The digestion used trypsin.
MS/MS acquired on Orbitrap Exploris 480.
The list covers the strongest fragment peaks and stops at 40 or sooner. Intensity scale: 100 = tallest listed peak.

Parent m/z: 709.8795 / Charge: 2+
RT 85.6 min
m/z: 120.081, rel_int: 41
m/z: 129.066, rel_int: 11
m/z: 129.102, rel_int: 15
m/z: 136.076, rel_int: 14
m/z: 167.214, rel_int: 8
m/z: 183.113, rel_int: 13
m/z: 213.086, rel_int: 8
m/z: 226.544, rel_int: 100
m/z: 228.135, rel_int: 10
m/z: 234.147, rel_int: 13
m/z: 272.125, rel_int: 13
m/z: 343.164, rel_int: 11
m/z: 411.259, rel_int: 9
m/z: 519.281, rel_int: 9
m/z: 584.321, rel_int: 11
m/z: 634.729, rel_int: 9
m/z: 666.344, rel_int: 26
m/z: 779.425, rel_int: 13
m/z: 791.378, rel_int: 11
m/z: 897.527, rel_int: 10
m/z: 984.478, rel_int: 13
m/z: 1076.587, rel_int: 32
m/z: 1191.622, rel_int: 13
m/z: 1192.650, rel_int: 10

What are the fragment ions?
y2 +SK: 234.147
y5 +GLD: 519.281
y6 +F: 666.344
y7 +I: 779.425
y10 +PSL: 1076.587
y11 +D: 1191.622
b2 +AG: 129.066
b3 +V: 228.135
b4 +D: 343.164
y1-18: 129.102
int. DP: 213.086
int. GVD: 272.125
int. PSLI: 411.259
immonium F: 120.081

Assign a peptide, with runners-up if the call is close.
AGVDPSLIFGLDSK, probability 99%